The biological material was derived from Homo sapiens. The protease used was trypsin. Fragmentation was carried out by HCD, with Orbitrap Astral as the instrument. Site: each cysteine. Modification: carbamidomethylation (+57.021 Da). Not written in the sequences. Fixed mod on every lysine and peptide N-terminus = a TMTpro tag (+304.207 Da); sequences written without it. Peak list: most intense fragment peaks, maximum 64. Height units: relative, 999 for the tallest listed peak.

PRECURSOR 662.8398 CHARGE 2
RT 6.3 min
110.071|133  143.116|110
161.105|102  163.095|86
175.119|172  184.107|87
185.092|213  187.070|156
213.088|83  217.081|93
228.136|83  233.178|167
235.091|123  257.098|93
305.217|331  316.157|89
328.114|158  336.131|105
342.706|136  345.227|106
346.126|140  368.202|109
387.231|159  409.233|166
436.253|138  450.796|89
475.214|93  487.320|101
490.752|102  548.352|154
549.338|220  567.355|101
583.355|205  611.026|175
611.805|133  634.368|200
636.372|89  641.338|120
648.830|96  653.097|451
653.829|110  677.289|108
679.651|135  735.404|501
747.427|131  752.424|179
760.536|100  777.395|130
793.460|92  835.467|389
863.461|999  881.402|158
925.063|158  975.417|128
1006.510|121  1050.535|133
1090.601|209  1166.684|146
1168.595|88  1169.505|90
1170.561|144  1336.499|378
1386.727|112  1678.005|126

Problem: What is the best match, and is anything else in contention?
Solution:
1. MLDAQVQTD [secure]

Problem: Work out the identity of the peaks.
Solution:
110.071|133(n/a)  143.116|110(n/a)
161.105|102(n/a)  163.095|86(n/a)
175.119|172(n/a)  184.107|87(n/a)
185.092|213(n/a)  187.070|156(n/a)
213.088|83(n/a)  217.081|93(y2-H2O)
228.136|83(n/a)  233.178|167(n/a)
235.091|123(y2)  257.098|93(n/a)
305.217|331(cleaved tag)  316.157|89(n/a)
328.114|158(n/a)  336.131|105(n/a)
342.706|136(n/a)  345.227|106(n/a)
346.126|140(y3-NH3)  368.202|109(n/a)
387.231|159(n/a)  409.233|166(n/a)
436.253|138(b1)  450.796|89(n/a)
475.214|93(n/a)  487.320|101(n/a)
490.752|102(n/a)  548.352|154(n/a)
549.338|220(b2)  567.355|101(n/a)
583.355|205(n/a)  611.026|175(n/a)
611.805|133(n/a)  634.368|200(n/a)
636.372|89(a3)  641.338|120(n/a)
648.830|96(n/a)  653.097|451(n/a)
653.829|110(p-H2O^2)  677.289|108(n/a)
679.651|135(n/a)  735.404|501(b4)
747.427|131(n/a)  752.424|179(n/a)
760.536|100(n/a)  777.395|130(n/a)
793.460|92(n/a)  835.467|389(a5)
863.461|999(b5)  881.402|158(n/a)
925.063|158(n/a)  975.417|128(n/a)
1006.510|121(n/a)  1050.535|133(n/a)
1090.601|209(b7)  1166.684|146(n/a)
1168.595|88(n/a)  1169.505|90(n/a)
1170.561|144(n/a)  1336.499|378(n/a)
1386.727|112(n/a)  1678.005|126(n/a)

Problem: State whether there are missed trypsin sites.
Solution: Zero.

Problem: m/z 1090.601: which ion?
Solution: Peak at m/z 1090.601, assigned b7: the first 7 residues (MLDAQVQ), charge 1+.

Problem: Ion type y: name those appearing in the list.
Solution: y2.

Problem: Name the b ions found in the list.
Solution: b1, b2, b4, b5 and b7.